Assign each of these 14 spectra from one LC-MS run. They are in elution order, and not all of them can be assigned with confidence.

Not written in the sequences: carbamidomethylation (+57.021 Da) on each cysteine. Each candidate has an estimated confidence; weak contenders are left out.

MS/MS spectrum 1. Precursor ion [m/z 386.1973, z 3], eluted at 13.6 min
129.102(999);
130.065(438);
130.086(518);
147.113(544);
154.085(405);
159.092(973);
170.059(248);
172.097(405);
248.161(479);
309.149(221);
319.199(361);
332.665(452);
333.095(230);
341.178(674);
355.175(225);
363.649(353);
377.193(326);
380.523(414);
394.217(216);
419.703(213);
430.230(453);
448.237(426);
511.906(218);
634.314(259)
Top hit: HKQEWEATK (0.95)
PTMs: none
Assignments:
y1-H2O: 129.102
imm(W): 159.092
y1: 147.113
y1-NH3: 130.086
y2: 248.161
y4-H2O: 430.230
y4: 448.237
precursor-NH3+++: 380.523
y3: 319.199
b3-NH3: 377.193
y5: 634.314
b5++: 355.175
y5-NH3++: 309.149
b3: 394.217
b6++: 419.703

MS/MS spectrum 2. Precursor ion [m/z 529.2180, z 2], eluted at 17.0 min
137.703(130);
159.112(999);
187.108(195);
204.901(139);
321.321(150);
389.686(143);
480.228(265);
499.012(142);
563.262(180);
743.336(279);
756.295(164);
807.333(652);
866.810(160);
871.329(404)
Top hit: SVDEM[+15.9949]ASM[+15.9949]R (0.75)
Assignments:
a2: 159.112
y7-CH4SO: 807.333
y7: 871.329
y4: 480.228
b2: 187.108
y5-CH4SO: 563.262
y6: 756.295

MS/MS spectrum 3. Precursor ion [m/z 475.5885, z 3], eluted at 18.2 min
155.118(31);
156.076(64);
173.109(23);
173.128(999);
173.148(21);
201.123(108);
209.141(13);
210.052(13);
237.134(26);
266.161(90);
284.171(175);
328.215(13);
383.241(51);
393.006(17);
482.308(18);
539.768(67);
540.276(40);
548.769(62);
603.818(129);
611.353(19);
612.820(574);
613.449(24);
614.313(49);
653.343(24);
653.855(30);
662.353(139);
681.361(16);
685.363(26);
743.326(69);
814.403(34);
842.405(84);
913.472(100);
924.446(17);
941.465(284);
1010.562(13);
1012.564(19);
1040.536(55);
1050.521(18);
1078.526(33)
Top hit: TVAREQEEVVHK (0.99)
PTMs: none
Assignments:
a2: 173.128
y10++: 612.820
y2: 284.171
y11++: 662.353
y10-H2O++: 603.818
b2: 201.123
y2-H2O: 266.161
y3: 383.241
b5-NH3: 540.276
b7: 814.403
VH internal: 237.134
b6: 685.363
y11-H2O++: 653.343
y5: 611.353
y4: 482.308
VH-CO internal: 209.141

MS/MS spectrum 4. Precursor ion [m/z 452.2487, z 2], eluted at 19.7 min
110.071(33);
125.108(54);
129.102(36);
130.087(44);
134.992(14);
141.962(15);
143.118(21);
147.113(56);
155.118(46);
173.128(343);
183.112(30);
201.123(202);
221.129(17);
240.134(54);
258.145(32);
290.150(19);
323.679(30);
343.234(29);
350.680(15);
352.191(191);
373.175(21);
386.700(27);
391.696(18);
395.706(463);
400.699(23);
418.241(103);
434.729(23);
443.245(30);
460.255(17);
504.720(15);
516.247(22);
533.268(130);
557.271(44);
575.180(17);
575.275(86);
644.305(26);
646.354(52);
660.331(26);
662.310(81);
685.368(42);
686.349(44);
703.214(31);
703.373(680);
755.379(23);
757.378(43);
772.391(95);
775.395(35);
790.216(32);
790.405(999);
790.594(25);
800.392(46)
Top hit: LSGLDRDK (0.95)
PTMs: none
Assignments:
y7: 790.405
y6: 703.373
y7++: 395.706
a2: 173.128
b2: 201.123
y6++: 352.191
y4: 533.268
y3: 418.241
y7-H2O: 772.391
y1: 147.113
b3-H2O: 240.134
y5: 646.354
y1-NH3: 130.087
y6-NH3: 686.349
b7: 757.378
y6-H2O: 685.368
y1-H2O: 129.102
b3: 258.145
b2-H2O: 183.112
precursor-H2O++: 443.245
y5++: 323.679
y7-H2O++: 386.700
y4-NH3: 516.247
SGLD internal: 373.175

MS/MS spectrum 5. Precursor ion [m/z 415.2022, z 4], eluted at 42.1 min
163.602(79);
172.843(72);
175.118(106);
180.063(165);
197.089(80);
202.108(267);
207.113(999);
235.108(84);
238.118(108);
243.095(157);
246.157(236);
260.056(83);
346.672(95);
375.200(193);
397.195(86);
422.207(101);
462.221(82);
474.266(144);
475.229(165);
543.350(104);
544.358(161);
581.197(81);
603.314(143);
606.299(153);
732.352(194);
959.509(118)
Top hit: SFPDHDKVEEVEAR (0.98)
PTMs: none
Assignments:
a2: 207.113
y2: 246.157
y6: 732.352
y3: 375.200
y12+++: 475.229
y10++: 606.299
y4: 474.266
y5: 603.314
y8: 959.509
y1: 175.118
b2: 235.108

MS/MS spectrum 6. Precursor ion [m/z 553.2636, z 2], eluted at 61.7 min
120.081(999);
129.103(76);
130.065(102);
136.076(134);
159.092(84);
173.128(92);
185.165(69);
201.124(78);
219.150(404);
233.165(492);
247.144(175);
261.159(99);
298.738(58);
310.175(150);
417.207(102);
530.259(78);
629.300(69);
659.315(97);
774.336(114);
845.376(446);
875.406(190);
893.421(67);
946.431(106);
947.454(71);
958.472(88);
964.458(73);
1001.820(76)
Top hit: FLADEGYYK (0.90)
PTMs: none
Assignments:
imm(F): 120.081
a2: 233.165
y7: 845.376
y2: 310.175
imm(Y): 136.076
y6: 774.336
b2: 261.159
y5: 659.315
y4: 530.259
y1-H2O: 129.103

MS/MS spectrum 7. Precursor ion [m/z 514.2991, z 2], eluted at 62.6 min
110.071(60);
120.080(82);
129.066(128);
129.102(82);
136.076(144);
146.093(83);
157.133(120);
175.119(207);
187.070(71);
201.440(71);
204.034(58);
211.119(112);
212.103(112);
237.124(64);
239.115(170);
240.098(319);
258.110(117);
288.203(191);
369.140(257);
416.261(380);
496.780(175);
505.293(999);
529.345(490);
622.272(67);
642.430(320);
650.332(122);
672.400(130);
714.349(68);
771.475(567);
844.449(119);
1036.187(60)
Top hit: QQELLQLR (0.99)
PTMs: none
Assignments:
precursor-H2O++: 505.293
y6: 771.475
y4: 529.345
y3: 416.261
y5: 642.430
b2-NH3: 240.098
b3-NH3: 369.140
y1: 175.119
y2: 288.203
b2-H2O: 239.115
QE internal: 258.110

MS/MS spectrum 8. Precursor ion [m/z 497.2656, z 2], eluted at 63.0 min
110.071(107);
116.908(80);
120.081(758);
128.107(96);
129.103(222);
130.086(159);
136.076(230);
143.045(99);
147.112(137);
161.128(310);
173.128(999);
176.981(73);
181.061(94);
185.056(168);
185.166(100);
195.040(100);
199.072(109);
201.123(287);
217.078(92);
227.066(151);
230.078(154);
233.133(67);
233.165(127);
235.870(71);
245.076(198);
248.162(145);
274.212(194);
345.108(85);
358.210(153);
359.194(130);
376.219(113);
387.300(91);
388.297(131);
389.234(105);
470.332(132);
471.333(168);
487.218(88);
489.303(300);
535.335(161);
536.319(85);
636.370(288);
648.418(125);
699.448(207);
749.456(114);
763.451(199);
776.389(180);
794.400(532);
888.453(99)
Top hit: EDLFIQTK (0.98)
PTMs: none
Assignments:
imm(F): 120.081
y4: 489.303
y5: 636.370
y1-H2O: 129.103
b2: 245.076
y1-NH3: 130.086
y3-H2O: 358.210
b2-H2O: 227.066
y2: 248.162
y1: 147.112
y3-NH3: 359.194
y6: 749.456
y3: 376.219
a2: 217.078
b4-H2O: 487.218

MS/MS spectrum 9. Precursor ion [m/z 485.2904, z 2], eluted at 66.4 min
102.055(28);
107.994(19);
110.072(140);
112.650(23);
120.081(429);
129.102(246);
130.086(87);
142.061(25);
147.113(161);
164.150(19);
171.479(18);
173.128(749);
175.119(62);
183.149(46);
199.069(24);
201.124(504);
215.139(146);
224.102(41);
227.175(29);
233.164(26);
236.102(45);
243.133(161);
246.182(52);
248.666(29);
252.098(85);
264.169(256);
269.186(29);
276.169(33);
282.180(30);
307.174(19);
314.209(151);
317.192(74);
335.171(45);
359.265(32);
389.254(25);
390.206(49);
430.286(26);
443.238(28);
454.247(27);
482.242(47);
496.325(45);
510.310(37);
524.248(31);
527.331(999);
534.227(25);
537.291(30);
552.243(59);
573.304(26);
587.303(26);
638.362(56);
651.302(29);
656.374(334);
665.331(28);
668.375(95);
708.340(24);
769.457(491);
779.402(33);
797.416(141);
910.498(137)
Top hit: SLLEPIAAR (0.95)
PTMs: none
Assignments:
y5: 527.331
a2: 173.128
b2: 201.124
y7: 769.457
y6: 656.374
y5++: 264.169
LE internal: 243.133
b3: 314.209
LE-CO internal: 215.139
y3: 317.192
y1: 175.119
y6-H2O: 638.362
PIA internal: 282.180
LL internal: 227.175
imm(E): 102.055

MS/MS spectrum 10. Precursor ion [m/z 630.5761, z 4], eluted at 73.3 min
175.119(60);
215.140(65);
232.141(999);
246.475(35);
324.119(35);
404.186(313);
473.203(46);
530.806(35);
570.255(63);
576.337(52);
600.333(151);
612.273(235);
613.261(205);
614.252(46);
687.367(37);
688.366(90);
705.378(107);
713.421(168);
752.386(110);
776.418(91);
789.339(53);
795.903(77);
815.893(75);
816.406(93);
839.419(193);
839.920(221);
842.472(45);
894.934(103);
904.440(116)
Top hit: KLQTELESSEERAEIAEQTLSK (0.90)
PTMs: none
Assignments:
y15++ isotope: 839.920
y15++: 839.419
b6: 713.421
b5: 600.333
y13++: 752.386
y6: 705.378
y16-H2O++: 894.934
y7: 776.418
y14++: 795.903
b14++: 815.893
y5: 576.337
y6-H2O: 687.367

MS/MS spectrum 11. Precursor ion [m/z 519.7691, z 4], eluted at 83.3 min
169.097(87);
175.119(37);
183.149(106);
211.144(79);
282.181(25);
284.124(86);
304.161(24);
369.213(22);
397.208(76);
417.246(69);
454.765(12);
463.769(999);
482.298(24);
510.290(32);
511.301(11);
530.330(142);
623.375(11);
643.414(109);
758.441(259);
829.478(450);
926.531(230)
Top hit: no confident match
Several fragments fit a peptide of similar m/z: LPADILLER/2 at m/z 520.31, with y1 175.119, b2 211.144, b3 282.181, y2 304.161, b4 397.208, y3 417.246, b5 510.290, y4 530.330, b6 623.375, y5 643.414, y6 758.441, y7 829.478, y8 926.531

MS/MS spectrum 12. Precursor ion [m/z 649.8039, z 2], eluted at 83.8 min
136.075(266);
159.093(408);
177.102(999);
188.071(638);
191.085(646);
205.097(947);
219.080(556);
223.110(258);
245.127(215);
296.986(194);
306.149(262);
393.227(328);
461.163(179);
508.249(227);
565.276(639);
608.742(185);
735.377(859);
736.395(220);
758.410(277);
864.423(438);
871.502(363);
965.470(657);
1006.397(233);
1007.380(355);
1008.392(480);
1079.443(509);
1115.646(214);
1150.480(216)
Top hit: unidentified

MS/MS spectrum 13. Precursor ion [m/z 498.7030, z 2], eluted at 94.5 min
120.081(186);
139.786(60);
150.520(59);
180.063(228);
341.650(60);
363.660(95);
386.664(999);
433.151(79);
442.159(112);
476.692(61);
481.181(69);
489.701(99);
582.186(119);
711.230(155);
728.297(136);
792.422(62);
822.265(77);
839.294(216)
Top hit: unknown

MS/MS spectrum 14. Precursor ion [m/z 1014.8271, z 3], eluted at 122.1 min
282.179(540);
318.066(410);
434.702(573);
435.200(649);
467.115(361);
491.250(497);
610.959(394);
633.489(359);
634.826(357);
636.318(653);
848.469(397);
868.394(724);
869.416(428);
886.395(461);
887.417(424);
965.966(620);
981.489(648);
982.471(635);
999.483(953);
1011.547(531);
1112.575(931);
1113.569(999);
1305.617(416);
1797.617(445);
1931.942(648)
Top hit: HADNFTVTILPALDDNFM[+15.9949]YVITDTATK (0.90)
PTMs: oxidation on M18
Assignments:
b10 isotope: 1113.569
b9: 999.483
b10: 1112.575
b8-H2O: 868.394
y6: 636.318
b8-NH3++: 435.200
b9-H2O: 981.489
b9-NH3: 982.471
y17++: 965.966
b8-H2O++: 434.702
LPA internal: 282.179
y9: 1011.547
b9-H2O++: 491.250
b8: 886.395
b16++: 869.416
y11: 1305.617
y8: 848.469

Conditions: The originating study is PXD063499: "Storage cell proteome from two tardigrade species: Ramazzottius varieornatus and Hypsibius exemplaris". Organisms in this study: Ramazzottius varieornatus and Hypsibius exemplaris. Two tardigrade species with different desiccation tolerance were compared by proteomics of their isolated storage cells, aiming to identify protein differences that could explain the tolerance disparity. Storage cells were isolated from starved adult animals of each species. The sample: material: storage cells; treatment: starved 48 h. Proteolysis: trypsin. The instrument was Orbitrap Exploris 480, and the fragmentation method was HCD.